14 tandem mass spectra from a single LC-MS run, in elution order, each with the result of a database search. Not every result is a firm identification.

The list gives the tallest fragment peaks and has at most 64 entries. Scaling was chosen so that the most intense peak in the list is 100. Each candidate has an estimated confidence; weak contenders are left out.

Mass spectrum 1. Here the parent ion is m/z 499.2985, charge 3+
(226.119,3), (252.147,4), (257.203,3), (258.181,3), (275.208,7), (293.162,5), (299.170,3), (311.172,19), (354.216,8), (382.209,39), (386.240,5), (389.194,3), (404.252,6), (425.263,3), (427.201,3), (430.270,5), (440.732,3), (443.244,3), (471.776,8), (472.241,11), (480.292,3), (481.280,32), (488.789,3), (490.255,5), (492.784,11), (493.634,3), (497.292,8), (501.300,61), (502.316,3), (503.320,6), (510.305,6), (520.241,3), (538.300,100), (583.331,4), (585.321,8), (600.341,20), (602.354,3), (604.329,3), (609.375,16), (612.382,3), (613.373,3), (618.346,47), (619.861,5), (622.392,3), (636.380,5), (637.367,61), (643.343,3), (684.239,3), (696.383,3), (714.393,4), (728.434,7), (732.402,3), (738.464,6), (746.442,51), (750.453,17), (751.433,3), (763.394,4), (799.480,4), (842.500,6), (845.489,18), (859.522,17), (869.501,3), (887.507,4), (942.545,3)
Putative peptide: QT(-h2o)VAVGVIKDVEKK - 0.85
PTMs: dehydration on T2
Formula: C67H118N18O20
Theoretical neutral mass: 1494.8770 Da
Cleavages seen: 10 of 13
Measured neutral mass: 1494.874 Da
Fragment assignments: 275.208 is y2 +KK | 404.252 is y3 +E | 503.320 is y4 +V | 618.346 is y5 +D | 746.442 is y6 +K | 859.522 is y7 +I | 430.270 is y7 2+ | 311.172 is b3 +QT(-h2o)V | 382.209 is b4 +A | 481.280 is b5 +V | 538.300 is b6 +G | 637.367 is b7 +V | 750.453 is b8 +I | 497.292 is b10 2+ +KD | 258.181 is y2-NH3 | 386.240 is y3-H2O | 600.341 is y5-H2O | 728.434 is y6-H2O | 842.500 is y7-NH3 | 293.162 is b3-H2O | 354.216 is a4 | 510.305 is a6 | 609.375 is a7 | 472.241 is int. KDVE

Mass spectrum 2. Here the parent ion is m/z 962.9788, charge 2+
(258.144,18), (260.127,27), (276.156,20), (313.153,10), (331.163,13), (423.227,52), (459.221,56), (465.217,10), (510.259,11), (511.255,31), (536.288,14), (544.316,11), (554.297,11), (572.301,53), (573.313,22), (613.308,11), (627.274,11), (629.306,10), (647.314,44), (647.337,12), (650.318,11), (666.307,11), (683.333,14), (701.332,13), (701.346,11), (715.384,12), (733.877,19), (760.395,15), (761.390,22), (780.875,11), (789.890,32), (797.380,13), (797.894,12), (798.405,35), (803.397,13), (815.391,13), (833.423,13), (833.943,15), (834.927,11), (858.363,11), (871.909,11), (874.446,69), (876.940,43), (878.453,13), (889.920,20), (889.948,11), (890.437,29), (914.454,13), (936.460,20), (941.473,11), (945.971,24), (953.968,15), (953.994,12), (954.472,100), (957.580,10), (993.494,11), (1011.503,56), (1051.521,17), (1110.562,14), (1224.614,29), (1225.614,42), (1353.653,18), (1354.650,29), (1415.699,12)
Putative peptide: none found
Measured neutral mass: 1923.943 Da

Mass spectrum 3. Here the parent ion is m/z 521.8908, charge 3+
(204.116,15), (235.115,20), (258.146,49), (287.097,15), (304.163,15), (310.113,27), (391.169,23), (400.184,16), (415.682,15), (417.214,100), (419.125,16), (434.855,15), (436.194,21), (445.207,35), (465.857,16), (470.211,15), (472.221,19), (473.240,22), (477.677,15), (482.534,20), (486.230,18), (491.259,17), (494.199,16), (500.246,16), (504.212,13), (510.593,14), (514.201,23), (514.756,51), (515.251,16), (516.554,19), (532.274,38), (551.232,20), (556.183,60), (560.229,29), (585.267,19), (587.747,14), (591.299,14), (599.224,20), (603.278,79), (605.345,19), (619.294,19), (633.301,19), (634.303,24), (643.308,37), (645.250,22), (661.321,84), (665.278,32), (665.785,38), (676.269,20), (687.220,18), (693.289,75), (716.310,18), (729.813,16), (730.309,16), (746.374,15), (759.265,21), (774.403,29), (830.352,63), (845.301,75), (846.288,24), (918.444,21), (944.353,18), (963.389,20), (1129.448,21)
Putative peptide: DFTVS(-h2o)AMHGDMDQK - 0.20 or DFT(-h2o)VSAMHGDMDQK - 0.10 or D(-h2o)FTVSAMHGDMDQK - 0.05
Positional isomers that this scan does not fully resolve.
Measured neutral mass: 1562.651 Da
Fragment assignments (first sequence): 693.289 is y6 | 830.352 is y7 +H | 415.682 is y7 2+ | 551.232 is y10 2+ +S(-h2o)AM | 603.278 is b6 | 436.194 is b8 2+ +MH | 587.747 is b11 2+ +GDM | 645.250 is b12 2+ +D | 258.146 is y2-NH3 | 504.212 is y4-NH3 | 676.269 is y6-NH3 | 944.353 is y8-NH3 | 445.207 is b4-H2O | 585.267 is b6-H2O | 716.310 is b7-H2O | 417.214 is int. FTVS(-h2o) | 419.125 is int. GDMD

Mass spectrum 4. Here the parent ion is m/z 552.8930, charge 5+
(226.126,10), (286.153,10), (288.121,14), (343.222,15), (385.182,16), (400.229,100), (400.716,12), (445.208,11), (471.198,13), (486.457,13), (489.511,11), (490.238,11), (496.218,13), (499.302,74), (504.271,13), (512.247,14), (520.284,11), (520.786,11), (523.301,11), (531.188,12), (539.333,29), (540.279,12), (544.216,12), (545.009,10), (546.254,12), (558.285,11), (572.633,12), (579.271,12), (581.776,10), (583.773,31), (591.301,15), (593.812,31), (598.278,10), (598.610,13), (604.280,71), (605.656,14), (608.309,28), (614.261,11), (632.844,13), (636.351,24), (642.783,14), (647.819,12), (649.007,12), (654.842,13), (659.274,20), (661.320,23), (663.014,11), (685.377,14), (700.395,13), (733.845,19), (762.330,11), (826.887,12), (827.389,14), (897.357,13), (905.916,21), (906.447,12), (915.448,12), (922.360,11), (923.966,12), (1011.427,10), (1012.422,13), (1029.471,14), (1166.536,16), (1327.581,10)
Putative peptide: none found
Measured neutral mass: 2759.429 Da

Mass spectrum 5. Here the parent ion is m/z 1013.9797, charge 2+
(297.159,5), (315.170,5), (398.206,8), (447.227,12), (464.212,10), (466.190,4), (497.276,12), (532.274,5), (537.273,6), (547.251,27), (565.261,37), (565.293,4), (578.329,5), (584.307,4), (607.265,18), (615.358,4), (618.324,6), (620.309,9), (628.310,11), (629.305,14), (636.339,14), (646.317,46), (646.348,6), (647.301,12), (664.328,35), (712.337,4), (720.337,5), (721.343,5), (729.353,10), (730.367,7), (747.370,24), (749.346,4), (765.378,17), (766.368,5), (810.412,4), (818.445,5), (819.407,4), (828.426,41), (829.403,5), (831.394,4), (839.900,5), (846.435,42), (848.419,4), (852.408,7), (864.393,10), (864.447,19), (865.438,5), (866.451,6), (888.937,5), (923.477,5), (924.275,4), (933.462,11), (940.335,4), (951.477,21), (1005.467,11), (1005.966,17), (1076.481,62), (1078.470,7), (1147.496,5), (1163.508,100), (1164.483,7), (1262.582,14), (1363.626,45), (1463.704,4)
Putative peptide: SYVNTVTVSPDGSLC(cam)ASGGR - 0.99
PTMs: carbamidomethylation on C15
Formula: C83H135N25O32S
Theoretical neutral mass: 2025.9426 Da
Cleavages seen: 11 of 19
Measured neutral mass: 2025.945 Da
Termini: one end was not made by the enzyme
Fragment assignments: 447.227 is y5 | 607.265 is y6 +C(cam) | 720.337 is y7 +L | 864.393 is y9 +GS | 1076.481 is y11 +PD | 1163.508 is y12 +S | 1262.582 is y13 +V | 1363.626 is y14 +T | 888.937 is y18 2+ | 464.212 is b4 | 565.261 is b5 +T | 664.328 is b6 +V | 765.378 is b7 +T | 864.447 is b8 +V | 951.477 is b9 +S | 547.251 is b5-H2O | 646.317 is b6-H2O | 647.301 is b6-NH3 | 747.370 is b7-H2O | 846.435 is b8-H2O | 933.462 is b9-H2O | 636.339 is a6 | 923.477 is a9 | 1005.467 is parent-NH3 2+ | 1005.966 is parent-NH3 2+ 13C

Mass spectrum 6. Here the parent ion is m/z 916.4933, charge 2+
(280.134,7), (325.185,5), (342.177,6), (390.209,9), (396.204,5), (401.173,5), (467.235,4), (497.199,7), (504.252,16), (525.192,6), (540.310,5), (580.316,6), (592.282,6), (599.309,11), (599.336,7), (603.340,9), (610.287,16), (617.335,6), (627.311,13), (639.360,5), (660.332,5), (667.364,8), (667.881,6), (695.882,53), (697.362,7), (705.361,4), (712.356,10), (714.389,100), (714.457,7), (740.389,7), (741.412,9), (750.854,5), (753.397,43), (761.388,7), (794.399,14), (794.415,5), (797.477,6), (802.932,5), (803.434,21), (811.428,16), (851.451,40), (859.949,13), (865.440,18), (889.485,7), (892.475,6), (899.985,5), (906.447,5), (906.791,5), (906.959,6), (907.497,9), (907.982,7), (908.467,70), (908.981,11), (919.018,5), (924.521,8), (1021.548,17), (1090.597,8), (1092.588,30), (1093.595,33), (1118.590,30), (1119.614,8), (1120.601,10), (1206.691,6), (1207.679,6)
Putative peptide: LNVN(deam)GGAIALGHPLGGSGAR - 0.99
PTMs: deamidation on N4
Formula: C78H130N26O25
Theoretical neutral mass: 1830.9700 Da
Cleavages seen: 14 of 19
Measured neutral mass: 1830.972 Da
Fragment assignments: 390.209 is y4 | 504.252 is y6 +GG | 617.335 is y7 +L | 714.389 is y8 +P | 851.451 is y9 +H | 908.467 is y10 +G | 1021.548 is y11 +L | 1092.588 is y12 +A | 603.340 is y13 2+ +I | 667.364 is y15 2+ +GA | 695.882 is y16 2+ +G | 753.397 is y17 2+ +N(deam) | 802.932 is y18 2+ +V | 859.949 is y19 2+ +N | 627.311 is b7 | 740.389 is b8 +I | 811.428 is b9 +A | 924.521 is b10 +L | 1118.590 is b12 +GH | 697.362 is y8-NH3 | 794.415 is y18-NH3 2+ | 610.287 is b7-NH3 | 794.399 is b9-NH3 | 1090.597 is a12 | 907.497 is parent-H2O 2+ | 907.982 is parent-NH3 2+ | 325.185 is int. PLGG | 1093.595 is y12 13C

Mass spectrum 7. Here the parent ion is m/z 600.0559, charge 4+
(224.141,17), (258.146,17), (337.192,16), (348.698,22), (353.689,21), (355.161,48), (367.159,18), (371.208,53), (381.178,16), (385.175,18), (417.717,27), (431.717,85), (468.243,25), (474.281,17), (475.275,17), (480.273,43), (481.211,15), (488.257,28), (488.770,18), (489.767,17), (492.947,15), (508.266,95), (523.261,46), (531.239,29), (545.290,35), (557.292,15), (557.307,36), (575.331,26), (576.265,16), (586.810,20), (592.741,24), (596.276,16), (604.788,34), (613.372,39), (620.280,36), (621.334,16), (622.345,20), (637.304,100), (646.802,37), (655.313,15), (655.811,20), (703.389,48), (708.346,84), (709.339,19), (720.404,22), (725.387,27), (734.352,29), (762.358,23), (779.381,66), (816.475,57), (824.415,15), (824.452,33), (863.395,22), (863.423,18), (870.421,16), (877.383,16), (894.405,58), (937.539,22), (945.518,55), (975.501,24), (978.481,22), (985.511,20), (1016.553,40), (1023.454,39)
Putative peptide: QLFHPE(-h2o)QLITGKEDAANNYAR - 0.75
Measured neutral mass: 2396.194 Da
Fragment assignments: 523.261 is y4 | 637.304 is y5 +N | 708.346 is y6 +A | 779.381 is y7 +A | 894.405 is y8 +D | 1023.454 is y9 +E | 576.265 is y10 2+ +K | 604.788 is y11 2+ +G | 655.313 is y12 2+ +T | 734.352 is b6 | 431.717 is b7 2+ +Q | 975.501 is b8 +L | 488.257 is b8 2+ | 620.280 is y5-NH3 | 762.358 is y7-NH3 | 877.383 is y8-NH3 | 596.276 is y11-NH3 2+ | 646.802 is y12-NH3 2+ | 224.141 is b2-H2O | 371.208 is b3-H2O | 508.266 is b4-H2O | 586.810 is b10-NH3 2+ | 258.146 is int. KE | 655.811 is y12 2+ 13C

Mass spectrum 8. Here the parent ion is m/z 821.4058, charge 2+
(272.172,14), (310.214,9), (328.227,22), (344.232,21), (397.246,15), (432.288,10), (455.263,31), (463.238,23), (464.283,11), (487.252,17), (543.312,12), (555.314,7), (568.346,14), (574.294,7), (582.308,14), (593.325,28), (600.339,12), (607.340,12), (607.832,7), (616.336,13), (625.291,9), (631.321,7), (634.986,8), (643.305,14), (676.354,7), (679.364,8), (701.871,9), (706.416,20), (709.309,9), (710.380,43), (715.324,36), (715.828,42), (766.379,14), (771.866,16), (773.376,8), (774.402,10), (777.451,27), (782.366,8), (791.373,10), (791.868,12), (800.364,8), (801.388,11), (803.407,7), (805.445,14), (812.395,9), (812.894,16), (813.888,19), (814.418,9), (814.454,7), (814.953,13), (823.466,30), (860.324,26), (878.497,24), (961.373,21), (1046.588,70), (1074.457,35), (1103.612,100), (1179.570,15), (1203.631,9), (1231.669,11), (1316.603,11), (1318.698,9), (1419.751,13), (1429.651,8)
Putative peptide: VINQILTEMDGMGAK with a sodium ion in place of a proton (+21.982 Da); the site is not settled - 0.90
Measured neutral mass: 1640.797 Da
Fragment assignments: 463.238 is y5 | 709.309 is y7 +MD | 860.324 is y8 +E(na) | 961.373 is y9 +T | 1074.457 is y10 +L | 1429.651 is y13 +NQI | 715.324 is y13 2+ | 771.866 is y14 2+ +I | 455.263 is b4 | 568.346 is b5 +I | 1179.570 is b10 | 812.395 is parent-H2O 2+ | 812.894 is parent-NH3 2+ | 715.828 is y13 2+ 13C

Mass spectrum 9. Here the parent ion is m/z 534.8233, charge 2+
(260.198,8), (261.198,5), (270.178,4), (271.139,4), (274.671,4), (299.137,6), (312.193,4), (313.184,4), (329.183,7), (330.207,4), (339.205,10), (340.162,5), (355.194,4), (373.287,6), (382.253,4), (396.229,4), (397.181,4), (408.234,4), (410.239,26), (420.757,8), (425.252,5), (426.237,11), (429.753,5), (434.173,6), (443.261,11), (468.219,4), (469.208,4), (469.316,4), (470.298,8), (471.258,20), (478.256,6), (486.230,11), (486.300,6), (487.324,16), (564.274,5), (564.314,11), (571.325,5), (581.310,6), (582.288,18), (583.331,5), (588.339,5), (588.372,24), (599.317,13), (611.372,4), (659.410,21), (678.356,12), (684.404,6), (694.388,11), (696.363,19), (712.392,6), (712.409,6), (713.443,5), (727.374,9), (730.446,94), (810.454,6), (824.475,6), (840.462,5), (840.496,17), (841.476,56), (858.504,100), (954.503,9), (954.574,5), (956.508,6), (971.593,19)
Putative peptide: PIQAATNILK - 0.99
PTMs: none
Formula: C48H85N13O14
Theoretical neutral mass: 1067.6339 Da
Cleavages seen: 8 of 9
Measured neutral mass: 1067.632 Da
Termini: one end was not made by the enzyme
Fragment assignments: 260.198 is y2 +LK | 373.287 is y3 +I | 487.324 is y4 +N | 588.372 is y5 +T | 659.410 is y6 +A | 330.207 is y6 2+ | 730.446 is y7 +A | 858.504 is y8 +Q | 429.753 is y8 2+ | 971.593 is y9 +I | 486.300 is y9 2+ | 339.205 is b3 +PIQ | 410.239 is b4 +A | 696.363 is b7 +ATN | 469.316 is y4-H2O | 470.298 is y4-NH3 | 840.496 is y8-H2O | 841.476 is y8-NH3 | 420.757 is y8-H2O 2+ | 954.574 is y9-NH3 | 564.314 is b6-H2O | 678.356 is b7-H2O | 271.139 is int. QAA | 329.183 is int. TNI

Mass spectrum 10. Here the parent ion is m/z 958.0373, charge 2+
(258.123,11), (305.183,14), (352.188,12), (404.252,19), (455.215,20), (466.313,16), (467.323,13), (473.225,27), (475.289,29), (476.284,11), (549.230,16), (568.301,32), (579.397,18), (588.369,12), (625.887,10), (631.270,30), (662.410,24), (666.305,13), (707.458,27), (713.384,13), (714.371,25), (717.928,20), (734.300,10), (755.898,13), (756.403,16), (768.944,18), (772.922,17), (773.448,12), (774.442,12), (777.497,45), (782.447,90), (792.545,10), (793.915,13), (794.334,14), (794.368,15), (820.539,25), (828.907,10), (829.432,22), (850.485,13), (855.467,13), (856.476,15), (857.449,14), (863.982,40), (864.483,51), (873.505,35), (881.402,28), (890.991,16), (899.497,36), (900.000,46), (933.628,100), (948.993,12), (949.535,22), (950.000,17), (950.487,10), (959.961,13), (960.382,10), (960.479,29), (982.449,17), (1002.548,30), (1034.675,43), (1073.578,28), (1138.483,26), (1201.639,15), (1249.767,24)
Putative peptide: RPLVLQLITSQGQEYAV - 0.99
PTMs: none
Formula: C86H143N23O26
Theoretical neutral mass: 1914.0575 Da
Cleavages seen: 12 of 16
Measured neutral mass: 1914.060 Da
Termini: one end was not made by the enzyme
Fragment assignments: 352.188 is y3 +YAV | 666.305 is y6 +GQE | 794.368 is y7 +Q | 881.402 is y8 +S | 982.449 is y9 +T | 466.313 is b4 | 579.397 is b5 +L | 707.458 is b6 +Q | 820.539 is b7 +L | 933.628 is b8 +I | 1034.675 is b9 +T | 1249.767 is b11 +SQ | 717.928 is b13 2+ +GQ | 782.447 is b14 2+ +E | 863.982 is b15 2+ +Y | 899.497 is b16 2+ +A | 773.448 is b14-H2O 2+ | 855.467 is b15-NH3 2+ | 890.991 is b16-NH3 2+ | 792.545 is a7 | 949.535 is parent-NH3 2+ | 864.483 is b15 2+ 13C | 900.000 is b16 2+ 13C

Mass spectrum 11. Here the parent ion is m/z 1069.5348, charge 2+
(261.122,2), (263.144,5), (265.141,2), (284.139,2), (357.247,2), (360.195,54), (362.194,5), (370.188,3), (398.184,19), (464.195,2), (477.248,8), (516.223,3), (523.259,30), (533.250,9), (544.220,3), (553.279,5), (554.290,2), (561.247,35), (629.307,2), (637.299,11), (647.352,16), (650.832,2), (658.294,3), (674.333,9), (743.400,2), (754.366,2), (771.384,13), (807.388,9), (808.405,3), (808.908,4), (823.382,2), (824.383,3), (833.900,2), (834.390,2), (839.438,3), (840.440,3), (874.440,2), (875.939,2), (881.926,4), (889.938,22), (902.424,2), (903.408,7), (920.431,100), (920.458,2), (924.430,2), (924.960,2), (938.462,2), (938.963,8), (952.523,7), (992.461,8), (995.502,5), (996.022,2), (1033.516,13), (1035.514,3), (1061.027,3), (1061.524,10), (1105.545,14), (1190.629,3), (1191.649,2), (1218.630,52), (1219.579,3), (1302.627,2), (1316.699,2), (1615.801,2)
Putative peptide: HEPIGIC(cam)GQIIPWNYPIM - 0.99
PTMs: carbamidomethylation on C7
Formula: C99H148N24O25S2
Theoretical neutral mass: 2137.0489 Da
Cleavages seen: 11 of 17
Measured neutral mass: 2137.055 Da
Termini: one end was not made by the enzyme
Fragment assignments: 263.144 is y2 +IM | 360.195 is y3 +P | 523.259 is y4 +Y | 637.299 is y5 +N | 823.382 is y6 +W | 920.431 is y7 +P | 1033.516 is y8 +I | 477.248 is b4 | 647.352 is b6 +GI | 807.388 is b7 +C(cam) | 992.461 is b9 +GQ | 1105.545 is b10 +I | 553.279 is b10 2+ | 1218.630 is b11 +I | 1615.801 is b14 +PWN | 808.405 is b14 2+ | 889.938 is b15 2+ +Y | 938.462 is b16 2+ +P | 903.408 is y7-NH3 | 1190.629 is a11 | 1061.027 is parent-NH3 2+ | 261.122 is int. YP | 284.139 is int. PW | 398.184 is int. PWN | 464.195 is int. WNY | 561.247 is int. PWNY | 658.294 is int. PWNYP | 771.384 is int. PWNYPI | 808.908 is b14 2+ 13C

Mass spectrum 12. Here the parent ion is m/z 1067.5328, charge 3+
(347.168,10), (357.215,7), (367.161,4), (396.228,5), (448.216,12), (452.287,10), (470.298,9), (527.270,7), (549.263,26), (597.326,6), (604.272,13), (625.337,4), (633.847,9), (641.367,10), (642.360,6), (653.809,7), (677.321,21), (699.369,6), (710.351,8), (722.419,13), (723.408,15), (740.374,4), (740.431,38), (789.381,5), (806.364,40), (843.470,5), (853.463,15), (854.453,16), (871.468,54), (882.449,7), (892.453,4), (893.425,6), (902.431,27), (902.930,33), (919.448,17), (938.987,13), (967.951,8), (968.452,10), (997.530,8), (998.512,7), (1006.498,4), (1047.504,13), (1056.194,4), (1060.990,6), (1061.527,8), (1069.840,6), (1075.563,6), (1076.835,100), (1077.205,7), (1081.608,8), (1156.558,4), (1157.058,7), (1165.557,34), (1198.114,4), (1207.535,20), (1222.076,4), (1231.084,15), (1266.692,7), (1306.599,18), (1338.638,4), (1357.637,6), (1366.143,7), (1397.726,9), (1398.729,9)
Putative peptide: AALTIGNVMPLGQMP(ox)E(me)GTIVC(cam)QIEQATGDR - 0.40
Measured neutral mass: 3199.577 Da
Fragment assignments: 347.168 is y3 +GDR | 448.216 is y4 +T | 902.431 is y16 2+ | 967.951 is y17 2+ +M | 1165.557 is y21 2+ | 1231.084 is y22 2+ +M | 1366.143 is y25 2+ +GNV | 357.215 is b4 | 470.298 is b5 +I | 641.367 is b7 +GN | 740.431 is b8 +V | 871.468 is b9 +M | 1081.608 is b11 +PL | 1266.692 is b13 +GQ | 1397.726 is b14 +M | 893.425 is y16-H2O 2+ | 1156.558 is y21-H2O 2+ | 1157.058 is y21-NH3 2+ | 1222.076 is y22-H2O 2+ | 1357.637 is y25-NH3 2+ | 452.287 is b5-H2O | 722.419 is b8-H2O | 723.408 is b8-NH3 | 853.463 is b9-H2O | 854.453 is b9-NH3 | 1061.527 is parent-H2O 3+ | 396.228 is int. PLGQ | 902.930 is y16 2+ 13C | 968.452 is y17 2+ 13C | 1398.729 is b14 13C

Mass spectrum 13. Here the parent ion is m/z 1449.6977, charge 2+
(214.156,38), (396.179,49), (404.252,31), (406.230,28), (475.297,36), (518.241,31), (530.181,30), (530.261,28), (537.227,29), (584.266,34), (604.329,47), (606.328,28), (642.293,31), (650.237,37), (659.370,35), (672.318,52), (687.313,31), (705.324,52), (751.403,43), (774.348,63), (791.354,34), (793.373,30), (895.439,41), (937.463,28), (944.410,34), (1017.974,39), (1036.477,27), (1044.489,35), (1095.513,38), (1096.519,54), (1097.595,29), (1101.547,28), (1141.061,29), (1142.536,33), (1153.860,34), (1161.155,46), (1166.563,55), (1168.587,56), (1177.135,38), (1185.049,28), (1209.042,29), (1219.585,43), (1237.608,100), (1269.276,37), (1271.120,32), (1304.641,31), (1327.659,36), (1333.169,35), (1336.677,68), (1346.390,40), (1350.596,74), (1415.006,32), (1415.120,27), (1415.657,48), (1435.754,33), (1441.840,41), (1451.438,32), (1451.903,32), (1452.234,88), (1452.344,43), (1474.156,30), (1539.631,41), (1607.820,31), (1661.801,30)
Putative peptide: NMITGTSQ(deam)ADC(cam)AVLVVAAGTGEFEAGISK - 0.65 or NMITGTSQADC(cam)AVLVVAAGTGEFEAGISK at M+1 - 0.15
A deamidated peptide is hard to tell from a heavier isotope of the unmodified one.
Measured neutral mass: 2897.381 Da
Fragment assignments (first sequence): 404.252 is y4 | 475.297 is y5 +A | 604.329 is y6 +E | 751.403 is y7 +F | 937.463 is y9 +GE | 1095.513 is y11 +GT | 1166.563 is y12 +A | 1237.608 is y13 +A | 1336.677 is y14 +V | 1435.754 is y15 +V | 1141.061 is y23 2+ | 705.324 is b7 | 1661.801 is b16 | 1219.585 is y13-H2O | 687.313 is b7-H2O

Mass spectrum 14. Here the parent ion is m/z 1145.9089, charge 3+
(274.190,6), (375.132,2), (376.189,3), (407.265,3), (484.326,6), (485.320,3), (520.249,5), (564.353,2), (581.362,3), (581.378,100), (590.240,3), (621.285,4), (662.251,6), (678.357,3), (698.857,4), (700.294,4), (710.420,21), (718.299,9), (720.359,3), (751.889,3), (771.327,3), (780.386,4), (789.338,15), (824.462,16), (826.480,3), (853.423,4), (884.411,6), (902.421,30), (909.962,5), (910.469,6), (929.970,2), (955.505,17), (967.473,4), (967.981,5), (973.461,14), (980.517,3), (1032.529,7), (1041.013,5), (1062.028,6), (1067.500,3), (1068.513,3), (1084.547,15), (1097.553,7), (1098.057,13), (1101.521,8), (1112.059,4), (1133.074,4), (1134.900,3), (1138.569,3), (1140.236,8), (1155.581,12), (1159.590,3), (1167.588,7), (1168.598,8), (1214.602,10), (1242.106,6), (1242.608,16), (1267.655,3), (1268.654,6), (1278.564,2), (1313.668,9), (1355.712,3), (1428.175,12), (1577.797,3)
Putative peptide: not identified
Measured neutral mass: 3434.705 Da

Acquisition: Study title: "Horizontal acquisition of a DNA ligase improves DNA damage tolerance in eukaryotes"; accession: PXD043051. Sample organism: Adineta vaga. Sample details: material: whole animal soluble protein extract. The peptides come from proteins digested with trypsin. Instrument = timsTOF Pro.